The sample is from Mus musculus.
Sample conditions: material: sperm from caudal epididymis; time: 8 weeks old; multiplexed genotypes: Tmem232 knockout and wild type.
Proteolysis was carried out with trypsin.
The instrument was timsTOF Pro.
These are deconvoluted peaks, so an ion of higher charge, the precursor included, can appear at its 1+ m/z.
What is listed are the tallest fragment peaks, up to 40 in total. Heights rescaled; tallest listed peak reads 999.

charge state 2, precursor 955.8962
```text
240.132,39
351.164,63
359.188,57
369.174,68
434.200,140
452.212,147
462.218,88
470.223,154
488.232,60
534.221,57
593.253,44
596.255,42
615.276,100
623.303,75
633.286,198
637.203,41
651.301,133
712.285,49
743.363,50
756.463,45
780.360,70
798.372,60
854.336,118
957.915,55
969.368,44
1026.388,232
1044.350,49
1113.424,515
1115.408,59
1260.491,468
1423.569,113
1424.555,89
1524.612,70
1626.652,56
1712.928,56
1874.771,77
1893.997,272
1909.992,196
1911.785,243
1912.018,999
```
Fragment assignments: 462.218 [y4], 593.253 [y5], 854.336 [y7], 969.368 [y8], 1026.388 [y9], 1113.424 [y10], 1260.491 [y11], 1423.569 [y12], 712.285 [y12++], 1524.612 [y13], 488.232 [b5], 651.301 [b6], 798.372 [b7], 369.174 [b4-H2O], 470.223 [b5-H2O], 633.286 [b6-H2O], 780.360 [b7-H2O], 623.303 [a6]
First choice: EGVTTYFSGDC[Carbamidomethyl]TMEDAK
Conf.: secure, 99%
Could also be: none
Modifications: carbamidomethylation on C11; Molecular formula: C79H119N19O32S2; Calculated mass: 1909.7710 Da; Error: +3.6 ppm; Share of listed intensity explained: 47%; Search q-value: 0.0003; Observed mass: 1909.778 Da